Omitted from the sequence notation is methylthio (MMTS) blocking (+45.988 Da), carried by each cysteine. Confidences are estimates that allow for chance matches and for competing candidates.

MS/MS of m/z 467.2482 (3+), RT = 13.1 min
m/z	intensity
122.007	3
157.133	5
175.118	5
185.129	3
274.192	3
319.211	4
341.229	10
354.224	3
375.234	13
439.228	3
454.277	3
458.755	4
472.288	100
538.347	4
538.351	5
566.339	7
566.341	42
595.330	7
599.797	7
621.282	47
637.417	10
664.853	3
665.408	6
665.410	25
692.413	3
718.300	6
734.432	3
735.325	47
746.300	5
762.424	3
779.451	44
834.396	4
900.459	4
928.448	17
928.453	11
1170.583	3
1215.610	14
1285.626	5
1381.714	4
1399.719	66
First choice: ALRPQVNCPTVR
How sure: confident
Precursor error: +0.3 ppm
Bond coverage: 9 of 11
Order not fixed by the main ion series: P4-Q5, T10-V11
Peak annotations:
- a2, 157.13
- y1, 175.12
- b2, 185.13
- b3, 341.23
- y3, 375.23
- PQVN internal, 439.23
- y4-H2O, 454.28
- y4, 472.29
- a5, 538.35
- b5, 566.34
- y10-NH3 2+, 599.80
- y5, 621.28
- a6, 637.42
- y11 2+, 664.85
- b6, 665.41
- y6-NH3, 718.30
- y6, 735.33
- b7-NH3, 762.42
- b7, 779.45
- y7, 834.40
- a8, 900.46
- b8, 928.45
- y10, 1215.61

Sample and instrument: Taxonomy: Trypanosoma brucei. Recorded for this sample: strain: procyclic form; material: cells; genotype: N-terminal BioID2 fusion of TbUnc119 (3HA-BioID2-TbUnc119), cumate-inducible; treatment: proximity biotinylation bait: TbUnc119; extract: streptavidin affinity-purified biotinylated proteins, on-bead trypsin digest. Protease: trypsin. Instrument: TripleTOF 5600.